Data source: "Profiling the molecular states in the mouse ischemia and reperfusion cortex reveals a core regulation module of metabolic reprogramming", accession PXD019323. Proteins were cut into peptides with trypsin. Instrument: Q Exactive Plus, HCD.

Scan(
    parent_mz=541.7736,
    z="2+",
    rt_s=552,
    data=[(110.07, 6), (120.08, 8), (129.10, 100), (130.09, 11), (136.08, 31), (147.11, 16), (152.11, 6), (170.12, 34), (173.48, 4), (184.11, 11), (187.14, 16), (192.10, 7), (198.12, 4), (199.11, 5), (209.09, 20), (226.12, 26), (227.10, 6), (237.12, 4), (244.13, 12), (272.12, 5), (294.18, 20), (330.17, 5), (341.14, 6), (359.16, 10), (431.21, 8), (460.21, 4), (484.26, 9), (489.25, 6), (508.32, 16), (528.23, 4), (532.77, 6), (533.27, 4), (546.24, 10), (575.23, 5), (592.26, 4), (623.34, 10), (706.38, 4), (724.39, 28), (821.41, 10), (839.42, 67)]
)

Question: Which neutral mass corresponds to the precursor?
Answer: 1081.533 Da, where the mass equals 2 times (m/z − 1.00728).

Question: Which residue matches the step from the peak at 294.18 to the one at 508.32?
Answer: A gap of 214.14 fits lysine (K) with hydroxyisobutyrylation, residue mass 214.13.

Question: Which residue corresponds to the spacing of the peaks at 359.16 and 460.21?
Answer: The difference is 101.05, which corresponds to threonine (T), residue mass 101.05.

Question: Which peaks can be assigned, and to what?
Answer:
- y1 +K, 147.11
- y2 +F, 294.18
- y3 +K[hydroxyisobutyryl], 508.32
- y4 +D, 623.34
- y5 +T, 724.39
- y6 +D, 839.42
- y7(2+) +K, 484.26
- b2 +DK, 244.13
- b3 +D, 359.16
- b4 +T, 460.21
- b5 +D, 575.23
- y1-18, 129.10
- y1-17, 130.09
- y5-18, 706.38
- y6-18, 821.41
- b2-18, 226.12
- b2-17, 227.10
- b3-18, 341.14
- prec-18(2+), 532.77
- prec-17(2+), 533.27
- int. DK[hydroxyisobutyryl], 330.17
- int. TDK[hydroxyisobutyryl], 431.21
- int. DTDK[hydroxyisobutyryl], 546.24
- immonium F, 120.08

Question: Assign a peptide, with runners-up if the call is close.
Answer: DKDTDK[hydroxyisobutyryl]FK
Certainty: 90%

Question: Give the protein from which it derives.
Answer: Eukaryotic translation initiation factor 4H (Eif4h, Q9WUK2), residues 75 to 82 (not unique: other genes encoding it, 1).

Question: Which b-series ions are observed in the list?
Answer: b2, b3, b4 and b5.